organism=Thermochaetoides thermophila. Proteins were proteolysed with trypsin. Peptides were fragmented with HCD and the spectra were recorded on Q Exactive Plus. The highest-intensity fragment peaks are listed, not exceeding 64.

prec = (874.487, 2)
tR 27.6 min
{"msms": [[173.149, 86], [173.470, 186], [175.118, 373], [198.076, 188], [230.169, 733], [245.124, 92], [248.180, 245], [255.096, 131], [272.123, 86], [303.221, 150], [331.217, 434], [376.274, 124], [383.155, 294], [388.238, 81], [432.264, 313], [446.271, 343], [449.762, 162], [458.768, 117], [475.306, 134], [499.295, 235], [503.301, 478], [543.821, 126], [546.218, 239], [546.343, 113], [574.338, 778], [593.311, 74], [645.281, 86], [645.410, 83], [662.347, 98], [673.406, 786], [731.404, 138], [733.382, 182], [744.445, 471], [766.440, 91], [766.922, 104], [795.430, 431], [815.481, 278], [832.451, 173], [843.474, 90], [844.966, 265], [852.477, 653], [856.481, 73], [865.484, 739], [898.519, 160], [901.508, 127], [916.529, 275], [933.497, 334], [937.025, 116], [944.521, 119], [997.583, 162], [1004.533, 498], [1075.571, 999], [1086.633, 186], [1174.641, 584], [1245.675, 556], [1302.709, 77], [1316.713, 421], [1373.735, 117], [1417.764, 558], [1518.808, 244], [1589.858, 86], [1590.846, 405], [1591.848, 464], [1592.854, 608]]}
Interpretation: [TMT6plex]-TTAAVAATVASEALSR
Confidence: high
Other contenders: n/a
Modifications: a TMT 6/10/11-plex tag on the N-terminus
Calculated mass: 1746.9679 Da
Bonds covered: 13 of 15
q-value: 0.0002
From protein: Putative actin binding protein (CTHT_0059400, G0SER2)
Stretches of unproven order: S11-E12, L14-S15
Ion assignments: 175.118 is y1, 230.169 is tag ion, 245.124 is y2-NH3, 303.221 is a1, 331.217 is b1, 432.264 is b2, 446.271 is y4, 475.306 is a3, 503.301 is b3, 546.343 is a4, 574.338 is b4, 645.410 is a5, 662.347 is y6, 673.406 is b5, 733.382 is y7, 744.445 is b6, 815.481 is b7, 832.451 is y8, 865.484 is prec-H2O++, 898.519 is b8-H2O, 916.529 is b8, 933.497 is y9, 997.583 is b9-H2O, 1004.533 is y10, 1075.571 is y11, 1086.633 is b10, 1174.641 is y12, 1245.675 is y13, 1302.709 is b12, 1316.713 is y14, 1373.735 is b13, 1417.764 is y15